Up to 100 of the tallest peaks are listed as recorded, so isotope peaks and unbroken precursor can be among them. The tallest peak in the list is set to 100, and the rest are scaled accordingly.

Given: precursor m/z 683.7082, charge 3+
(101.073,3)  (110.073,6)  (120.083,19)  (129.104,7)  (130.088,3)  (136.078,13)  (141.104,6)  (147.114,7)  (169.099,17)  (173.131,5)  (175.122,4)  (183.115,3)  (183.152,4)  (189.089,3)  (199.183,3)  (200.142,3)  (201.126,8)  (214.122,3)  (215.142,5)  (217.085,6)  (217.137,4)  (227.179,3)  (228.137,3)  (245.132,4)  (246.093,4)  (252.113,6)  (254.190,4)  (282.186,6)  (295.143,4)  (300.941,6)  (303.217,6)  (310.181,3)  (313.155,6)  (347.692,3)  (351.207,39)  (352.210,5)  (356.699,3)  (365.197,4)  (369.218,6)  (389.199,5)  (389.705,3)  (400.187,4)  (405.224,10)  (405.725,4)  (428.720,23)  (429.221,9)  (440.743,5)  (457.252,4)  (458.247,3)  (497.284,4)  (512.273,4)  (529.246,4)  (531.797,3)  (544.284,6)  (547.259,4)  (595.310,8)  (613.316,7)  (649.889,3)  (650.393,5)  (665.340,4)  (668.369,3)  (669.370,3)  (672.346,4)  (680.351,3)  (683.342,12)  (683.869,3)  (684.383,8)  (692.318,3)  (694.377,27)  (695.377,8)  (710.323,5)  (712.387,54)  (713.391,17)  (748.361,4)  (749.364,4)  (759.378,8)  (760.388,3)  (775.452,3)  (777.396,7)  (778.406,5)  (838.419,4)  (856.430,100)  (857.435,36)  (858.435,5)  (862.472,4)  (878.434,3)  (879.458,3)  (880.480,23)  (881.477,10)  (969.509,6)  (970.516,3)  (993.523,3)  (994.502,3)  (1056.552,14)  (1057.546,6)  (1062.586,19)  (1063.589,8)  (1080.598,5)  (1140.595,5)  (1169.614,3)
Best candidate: HNLFTVPAISIPSQSFYK (confidence 99%)
Modifications: none
Monoisotopic mass: 2048.0731 Da
Matched intensity: 74%
Bond coverage: 16 of 17
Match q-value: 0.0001
Protein match: SMI1/KNR4 family protein (RAK27_02995, A0AAW9K1G0)
Observed mass: 2048.103 Da
Order taken from the database: H1-N2
Assigned peaks:
ion	m/z
y7	856.430
b6	712.387
y7 M+1	857.435
b6-H2O	694.377
y7 2+	428.720
b8	880.480
b10-H2O	1062.586
imm F	120.083
int(PA)	169.099
b6 M+1	713.391
y9	1056.552
imm Y	136.078
b7 2+	405.224
b8 M+1	881.477
y7 2+ M+1	429.221
b10-H2O M+1	1063.589
b6-H2O M+1	695.377
y6	759.378
int(TV)	201.126
b5-H2O	595.310
b5	613.316
y1-H2O	129.104
y1	147.114
y4	544.284
int(TVPA)	369.218
int(PA-CO)	141.104
int(PAI)	282.186
imm H	110.073
b2	252.113
y8	969.509
int(PSQ)	313.155
y7 M+2	858.435
b8 2+	440.743
b10	1080.598
int(TV-CO)	173.131
int(PSQSFY)	710.323
b7 2+ M+1	405.725
b9 2+	497.284
y3	457.252
b4	512.273
int(PSQ-H2O)	295.143
int(PSQS)	400.187
int(PSQSF)	547.259
y5	672.346
b3	365.197
y7-H2O	838.419
b8-H2O	862.472
b6 2+	356.699
b6-H2O 2+	347.692
int(TV-H2O)	183.115
imm Q	101.073
int(NL)	228.137
y1-NH3	130.088
y2	310.181
y6 M+1	760.388
b10-H2O 2+	531.797
int(NL-CO)	200.142
y8 M+1	970.516

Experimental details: Conditions of this sample: material: bacterial cells; medium: meat simulation medium; time: exponential growth phase. Digestion was done with trypsin. Run on Q Exactive HF-X, fragmented with HCD.